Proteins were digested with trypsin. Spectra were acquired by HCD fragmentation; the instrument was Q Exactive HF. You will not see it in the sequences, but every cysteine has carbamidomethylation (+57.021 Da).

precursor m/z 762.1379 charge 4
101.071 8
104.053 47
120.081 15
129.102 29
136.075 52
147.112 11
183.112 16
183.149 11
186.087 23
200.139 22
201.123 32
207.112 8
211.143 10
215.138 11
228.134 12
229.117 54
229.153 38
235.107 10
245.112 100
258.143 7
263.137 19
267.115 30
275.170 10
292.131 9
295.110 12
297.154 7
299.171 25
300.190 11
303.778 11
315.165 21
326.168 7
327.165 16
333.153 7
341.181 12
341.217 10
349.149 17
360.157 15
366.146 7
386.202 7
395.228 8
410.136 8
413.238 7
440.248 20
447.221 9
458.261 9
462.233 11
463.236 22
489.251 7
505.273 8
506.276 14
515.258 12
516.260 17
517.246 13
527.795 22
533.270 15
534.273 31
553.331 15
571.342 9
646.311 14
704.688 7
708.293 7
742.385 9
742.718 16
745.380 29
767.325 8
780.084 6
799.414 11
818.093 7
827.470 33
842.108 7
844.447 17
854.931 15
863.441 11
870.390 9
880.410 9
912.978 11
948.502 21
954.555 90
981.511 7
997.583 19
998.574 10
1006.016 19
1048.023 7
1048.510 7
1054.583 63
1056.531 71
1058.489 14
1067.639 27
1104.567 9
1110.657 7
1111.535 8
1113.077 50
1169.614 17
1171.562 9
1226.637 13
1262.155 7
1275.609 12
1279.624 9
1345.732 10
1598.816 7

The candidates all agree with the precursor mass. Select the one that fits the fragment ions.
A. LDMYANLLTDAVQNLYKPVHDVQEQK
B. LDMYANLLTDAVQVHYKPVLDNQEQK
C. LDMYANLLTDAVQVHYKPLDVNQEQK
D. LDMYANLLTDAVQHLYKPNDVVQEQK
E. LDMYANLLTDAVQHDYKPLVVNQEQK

Pick E, LDMYANLLTDAVQHDYKPLVVNQEQK. Matching b and y ions: 19 for A, 20 for B, 21 for C, 19 for D and 25 for E.

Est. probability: 99%
Peak identities: 1056.531 y18++, 1054.583 y9+, 229.117 b2+, 136.075 immonium Y, 1113.077 y19++, 104.053 immonium M, 201.123 a2+, 129.102 y1-H2O+, 745.380 y6+, 299.171 internal ANL, 527.795 y9++, 948.502 y16++, 1006.016 y17++, 1169.614 y20++, 844.447 y7+, 349.149 internal YAN, 742.718 y19+++ isotope, 854.931 y14-NH3++, 360.157 b3+, 646.311 y5+, 1226.637 y21++, 863.441 y14++, 147.112 y1+, 462.233 internal YANL, 799.414 y13++, 912.978 y15++, 275.170 y2+, 341.217 internal NLL, 1345.732 y11+, 742.385 y19+++, 1104.567 y19-NH3++, 101.071 immonium Q, 410.136 internal DMY, 708.293 b6+, 1262.155 y22++, 818.093 y21+++, 258.143 y2-NH3+, 366.146 internal MYA, 1048.023 y18-NH3++, 704.688 y18+++, 386.202 y3-H2O+, 780.084 y20+++